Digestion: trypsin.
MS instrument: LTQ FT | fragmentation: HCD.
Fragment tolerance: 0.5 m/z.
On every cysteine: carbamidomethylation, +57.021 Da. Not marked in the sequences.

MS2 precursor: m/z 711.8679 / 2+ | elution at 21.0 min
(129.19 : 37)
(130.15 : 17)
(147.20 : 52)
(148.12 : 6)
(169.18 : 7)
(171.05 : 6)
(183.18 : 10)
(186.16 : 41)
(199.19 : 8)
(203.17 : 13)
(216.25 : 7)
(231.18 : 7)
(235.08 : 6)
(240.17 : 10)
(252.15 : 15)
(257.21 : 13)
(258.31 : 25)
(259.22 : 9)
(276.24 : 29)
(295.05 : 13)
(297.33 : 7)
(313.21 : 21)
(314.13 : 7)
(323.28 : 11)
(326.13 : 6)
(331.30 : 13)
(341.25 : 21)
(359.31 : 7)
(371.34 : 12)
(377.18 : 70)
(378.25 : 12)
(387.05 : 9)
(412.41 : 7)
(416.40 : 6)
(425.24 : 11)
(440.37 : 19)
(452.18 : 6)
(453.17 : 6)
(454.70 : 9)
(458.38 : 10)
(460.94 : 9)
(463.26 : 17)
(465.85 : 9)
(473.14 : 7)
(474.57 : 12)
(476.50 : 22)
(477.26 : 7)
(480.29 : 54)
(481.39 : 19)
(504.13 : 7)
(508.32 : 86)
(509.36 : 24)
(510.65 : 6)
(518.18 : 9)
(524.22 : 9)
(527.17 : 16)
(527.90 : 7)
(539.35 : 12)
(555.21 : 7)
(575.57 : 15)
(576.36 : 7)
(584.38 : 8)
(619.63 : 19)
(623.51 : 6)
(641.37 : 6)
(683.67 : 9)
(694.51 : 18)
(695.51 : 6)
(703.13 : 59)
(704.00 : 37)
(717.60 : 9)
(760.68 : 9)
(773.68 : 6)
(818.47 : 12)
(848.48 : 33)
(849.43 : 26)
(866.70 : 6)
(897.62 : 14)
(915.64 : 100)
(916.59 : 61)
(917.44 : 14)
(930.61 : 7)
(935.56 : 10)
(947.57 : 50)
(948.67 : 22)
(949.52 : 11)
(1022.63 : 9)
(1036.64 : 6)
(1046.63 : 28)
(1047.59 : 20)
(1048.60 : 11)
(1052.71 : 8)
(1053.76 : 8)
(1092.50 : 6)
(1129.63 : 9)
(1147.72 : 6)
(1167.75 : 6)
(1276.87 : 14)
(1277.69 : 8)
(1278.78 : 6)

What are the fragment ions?
147.20: y1 +K, 276.24: y2 +E, 377.18: y3 +T, 476.50: y4 +V, 575.57: y5 +V, 717.60: y7 +AA, 818.47: y8 +T, 915.64: y9 +P, 1052.71: y10 +H, 527.17: y10 2+, 619.63: y12 2+ +AN, 683.67: y13 2+ +Q, 186.16: b2 +GQ, 257.21: b3 +A, 371.34: b4 +N, 508.32: b5 +H, 848.48: b9, 947.57: b10 +V, 1046.63: b11 +V, 1147.72: b12 +T, 129.19: y1-H2O, 897.62: y9-H2O, 169.18: b2-NH3, 240.17: b3-NH3, 930.61: b10-NH3, 1129.63: b12-H2O, 480.29: a5, 458.38: y4-H2O or y9 2+, 703.13: parent-H2O 2+, 378.25: y3 M+1, 509.36: b5 M+1, 916.59: y9 M+1, 948.67: b10 M+1, 1047.59: b11 M+1

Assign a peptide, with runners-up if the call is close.
GQANHPTAAVVTEK
How sure: almost certain
Next best: n/a

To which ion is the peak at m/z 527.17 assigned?
At m/z 527.17 the ion is y10 2+, which denotes the last 10 residues (HPTAAVVTEK), charge 2+.

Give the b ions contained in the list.
b2, b3, b4, b5, b9, b10, b11 and b12.